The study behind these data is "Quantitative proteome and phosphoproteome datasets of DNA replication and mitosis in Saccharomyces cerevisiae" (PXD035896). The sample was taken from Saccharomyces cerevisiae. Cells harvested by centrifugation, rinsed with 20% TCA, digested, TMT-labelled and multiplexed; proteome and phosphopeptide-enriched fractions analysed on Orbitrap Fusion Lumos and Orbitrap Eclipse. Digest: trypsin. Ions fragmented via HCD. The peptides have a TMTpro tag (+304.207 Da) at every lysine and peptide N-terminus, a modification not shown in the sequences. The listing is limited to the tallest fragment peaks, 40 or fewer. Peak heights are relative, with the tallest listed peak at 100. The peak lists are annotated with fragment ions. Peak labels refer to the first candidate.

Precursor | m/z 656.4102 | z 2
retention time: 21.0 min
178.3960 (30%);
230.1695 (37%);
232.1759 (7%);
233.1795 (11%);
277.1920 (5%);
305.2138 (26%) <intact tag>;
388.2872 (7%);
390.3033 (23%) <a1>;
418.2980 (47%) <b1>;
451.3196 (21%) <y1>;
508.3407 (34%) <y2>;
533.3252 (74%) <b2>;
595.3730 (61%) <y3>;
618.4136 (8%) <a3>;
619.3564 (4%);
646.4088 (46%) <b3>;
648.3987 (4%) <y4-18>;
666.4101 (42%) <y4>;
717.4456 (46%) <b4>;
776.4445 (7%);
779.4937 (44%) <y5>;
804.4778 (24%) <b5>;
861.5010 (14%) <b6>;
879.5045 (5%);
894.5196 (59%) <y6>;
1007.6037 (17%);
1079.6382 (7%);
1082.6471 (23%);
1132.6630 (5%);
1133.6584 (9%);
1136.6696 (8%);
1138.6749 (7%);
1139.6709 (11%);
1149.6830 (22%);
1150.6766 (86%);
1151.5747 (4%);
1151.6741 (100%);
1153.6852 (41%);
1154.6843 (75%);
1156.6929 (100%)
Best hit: IDLASGK
Assignment confidence: high, 99%
PTMs: only the fixed ones
Precursor error: +0.3 ppm
Bond coverage: 6 of 6
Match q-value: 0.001
Protein's organism: Saccharomyces cerevisiae
Observed mass: 1310.806 Da